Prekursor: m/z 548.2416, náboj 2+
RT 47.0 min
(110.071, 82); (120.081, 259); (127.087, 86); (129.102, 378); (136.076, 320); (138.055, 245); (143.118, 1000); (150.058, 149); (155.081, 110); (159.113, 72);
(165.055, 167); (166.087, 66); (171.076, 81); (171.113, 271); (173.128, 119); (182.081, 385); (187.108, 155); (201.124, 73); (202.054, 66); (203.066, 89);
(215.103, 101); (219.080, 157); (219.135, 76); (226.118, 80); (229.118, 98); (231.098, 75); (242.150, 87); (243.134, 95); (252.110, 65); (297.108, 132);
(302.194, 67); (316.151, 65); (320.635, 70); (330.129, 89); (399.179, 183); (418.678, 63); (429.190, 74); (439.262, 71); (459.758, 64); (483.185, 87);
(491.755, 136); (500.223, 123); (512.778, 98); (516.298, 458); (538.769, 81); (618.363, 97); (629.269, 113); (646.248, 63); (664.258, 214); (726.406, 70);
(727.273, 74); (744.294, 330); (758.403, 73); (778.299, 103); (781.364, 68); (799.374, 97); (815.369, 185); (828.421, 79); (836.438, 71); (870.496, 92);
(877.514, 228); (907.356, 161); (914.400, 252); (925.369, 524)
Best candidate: AVFNHTEDY
ID confidence: secure, 99%
PTMs: none
Molecular formula: C49H66N12O17
Calculated monoisotopic mass: 1094.4669 Da
Bond coverage: 5 of 8
Species: Homo sapiens
Precursor neutral mass: 1094.469 Da
Peaks accounted for:
(110.071, 82) [H immonium]; (120.081, 259) [F immonium]; (127.087, 86) [unknown]; (129.102, 378) [unknown]; (136.076, 320) [Y immonium]; (138.055, 245) [unknown]; (143.118, 1000) [a(2)]; (150.058, 149) [unknown]; (155.081, 110) [unknown]; (159.113, 72) [unknown];
(165.055, 167) [unknown]; (166.087, 66) [unknown]; (171.076, 81) [unknown]; (171.113, 271) [b(2)]; (173.128, 119) [unknown]; (182.081, 385) [y(1)]; (187.108, 155) [unknown]; (201.124, 73) [unknown]; (202.054, 66) [unknown]; (203.066, 89) [unknown];
(215.103, 101) [unknown]; (219.080, 157) [unknown]; (219.135, 76) [unknown]; (226.118, 80) [unknown]; (229.118, 98) [unknown]; (231.098, 75) [int. TE]; (242.150, 87) [unknown]; (243.134, 95) [unknown]; (252.110, 65) [int. NH]; (297.108, 132) [y(2)];
(302.194, 67) [unknown]; (316.151, 65) [unknown]; (320.635, 70) [unknown]; (330.129, 89) [unknown]; (399.179, 183) [int. FNH]; (418.678, 63) [unknown]; (429.190, 74) [unknown]; (439.262, 71) [unknown]; (459.758, 64) [unknown]; (483.185, 87) [int. HTED];
(491.755, 136) [unknown]; (500.223, 123) [int. FNHT]; (512.778, 98) [unknown]; (516.298, 458) [unknown]; (538.769, 81) [unknown]; (618.363, 97) [unknown]; (629.269, 113) [unknown]; (646.248, 63) [y(5)-H2O]; (664.258, 214) [y(5)]; (726.406, 70) [unknown];
(727.273, 74) [unknown]; (744.294, 330) [unknown]; (758.403, 73) [unknown]; (778.299, 103) [y(6)]; (781.364, 68) [b(7)-H2O]; (799.374, 97) [b(7)]; (815.369, 185) [unknown]; (828.421, 79) [unknown]; (836.438, 71) [unknown]; (870.496, 92) [unknown];
(877.514, 228) [unknown]; (907.356, 161) [y(7)-H2O]; (914.400, 252) [b(8)]; (925.369, 524) [y(7)]

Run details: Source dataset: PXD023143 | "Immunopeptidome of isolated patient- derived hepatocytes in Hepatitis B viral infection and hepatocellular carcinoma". The sample originates from Homo sapiens. Sample conditions: extract: HLA-I bound peptides (immunoprecipitation). Was there a digestion step? No, the peptides were measured without protease treatment. Tandem mass spectra were obtained on Orbitrap Fusion Lumos by means of HCD fragmentation.